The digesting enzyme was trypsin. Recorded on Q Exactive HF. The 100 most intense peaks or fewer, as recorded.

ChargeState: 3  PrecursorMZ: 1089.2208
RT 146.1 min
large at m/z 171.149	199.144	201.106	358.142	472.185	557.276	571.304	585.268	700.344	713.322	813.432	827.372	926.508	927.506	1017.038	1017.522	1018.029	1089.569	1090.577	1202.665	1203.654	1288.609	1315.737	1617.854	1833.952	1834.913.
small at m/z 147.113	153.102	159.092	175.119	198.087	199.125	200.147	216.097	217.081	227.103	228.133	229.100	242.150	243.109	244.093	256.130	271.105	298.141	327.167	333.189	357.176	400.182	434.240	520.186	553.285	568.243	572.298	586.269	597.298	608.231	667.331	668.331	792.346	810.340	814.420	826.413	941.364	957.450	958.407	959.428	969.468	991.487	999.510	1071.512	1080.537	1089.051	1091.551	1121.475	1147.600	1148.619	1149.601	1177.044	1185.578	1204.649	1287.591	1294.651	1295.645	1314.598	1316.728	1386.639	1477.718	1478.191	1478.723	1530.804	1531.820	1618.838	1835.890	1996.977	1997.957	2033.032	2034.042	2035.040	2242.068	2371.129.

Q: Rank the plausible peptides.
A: VVIPMENIQNMYSESSQLLYLLEHTWK
Match confidence: 0.90

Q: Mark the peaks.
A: [(199.144, "b2"), (171.149, "a2"), (1202.665, "y9"), (926.508, "y7"), (585.268, "int PMENI"), (813.432, "y6"), (571.304, "y4"), (700.344, "y5"), (472.185, "int PMEN"), (1833.952, "y15"), (1315.737, "y10"), (358.142, "int PME"), (927.506, "y7 isotope"), (201.106, "int PM-CO"), (1617.854, "y13"), (229.100, "int PM"), (1530.804, "y12"), (434.240, "y3"), (1996.977, "y16"), (1477.718, "y24++"), (2242.068, "y18"), (159.092, "Imm-W"), (242.150, "int IQ"), (357.176, "int ENI"), (147.113, "y1"), (1177.044, "y19-NH3++"), (1185.578, "y19++"), (333.189, "y2"), (1531.820, "y12 isotope"), (217.081, "int SE"), (553.285, "y4-H2O"), (216.097, "int SQ"), (228.133, "int NI"), (586.269, "int PMENI isotope"), (243.109, "int QN"), (200.147, "b2 isotope"), (198.087, "int SQ-H2O"), (244.093, "int EN")]

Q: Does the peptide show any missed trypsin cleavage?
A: Missed cleavages: none.